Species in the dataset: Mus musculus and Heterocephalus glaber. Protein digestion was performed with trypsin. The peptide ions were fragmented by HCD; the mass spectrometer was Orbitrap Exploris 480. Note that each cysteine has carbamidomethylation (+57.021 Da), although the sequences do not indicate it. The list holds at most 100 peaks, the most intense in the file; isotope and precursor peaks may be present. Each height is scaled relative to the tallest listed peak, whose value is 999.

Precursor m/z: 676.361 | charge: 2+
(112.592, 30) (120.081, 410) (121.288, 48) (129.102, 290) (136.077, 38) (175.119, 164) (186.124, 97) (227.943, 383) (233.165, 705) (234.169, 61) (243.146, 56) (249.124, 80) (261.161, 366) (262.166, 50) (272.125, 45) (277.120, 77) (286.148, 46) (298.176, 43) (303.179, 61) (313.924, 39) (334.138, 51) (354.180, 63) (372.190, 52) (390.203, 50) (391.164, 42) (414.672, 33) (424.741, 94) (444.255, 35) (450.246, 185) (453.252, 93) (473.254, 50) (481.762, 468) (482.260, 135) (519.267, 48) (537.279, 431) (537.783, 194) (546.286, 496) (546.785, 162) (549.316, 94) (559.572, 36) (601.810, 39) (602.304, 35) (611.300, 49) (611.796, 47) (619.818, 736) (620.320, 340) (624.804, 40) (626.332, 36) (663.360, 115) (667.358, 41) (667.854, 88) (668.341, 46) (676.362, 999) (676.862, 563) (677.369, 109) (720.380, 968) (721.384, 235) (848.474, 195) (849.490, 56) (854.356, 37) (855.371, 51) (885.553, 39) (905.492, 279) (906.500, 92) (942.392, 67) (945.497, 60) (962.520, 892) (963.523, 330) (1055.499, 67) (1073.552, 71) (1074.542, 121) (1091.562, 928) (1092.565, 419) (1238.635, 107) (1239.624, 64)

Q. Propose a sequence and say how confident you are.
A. {"LFEGGKGNVFQR": "99%"}

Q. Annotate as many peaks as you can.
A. 120.081 imm(F), 175.119 y1, 186.124 internal-GK, 233.165 a2, 234.169 a2 isotope, 243.146 internal-GGK, 249.124 internal-FE-CO, 261.161 b2, 262.166 b2 isotope, 277.120 internal-FE, 286.148 y2-NH3, 303.179 y2, 334.138 internal-FEG, 372.190 b3-H2O, 390.203 b3, 391.164 internal-FEGG, 424.741 y7++, 450.246 y3, 453.252 y8++, 473.254 y9-NH3++, 481.762 y9++, 482.260 y9++ isotope, 537.279 y10-H2O++, 537.783 y10-H2O++ isotope, 546.286 y10++, 546.785 y10++ isotope, 549.316 y4, 611.300 y11-NH3++, 611.796 y11-NH3++ isotope, 619.818 y11++, 620.320 y11++ isotope, 663.360 y5, 667.358 precursor-H2O++, 667.854 precursor-NH3++, 676.362 precursor++, 676.862 precursor++ isotope, 677.369 precursor++ 2nd isotope, 720.380 y6, 721.384 y6 isotope, 848.474 y7, 905.492 y8, 906.500 y8 isotope, 945.497 y9-NH3, 962.520 y9, 963.523 y9 isotope, 1073.552 y10-H2O, 1074.542 y10-NH3, 1091.562 y10, 1092.565 y10 isotope, 1238.635 y11

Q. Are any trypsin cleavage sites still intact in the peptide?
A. 1, namely after K6.

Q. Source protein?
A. Rap1 GTPase-GDP dissociation stimulator 1 (Rap1gds1, A0AAX6PBJ7, Heterocephalus glaber), residues 309 to 320; the same sequence is also encoded elsewhere (other genes: 1).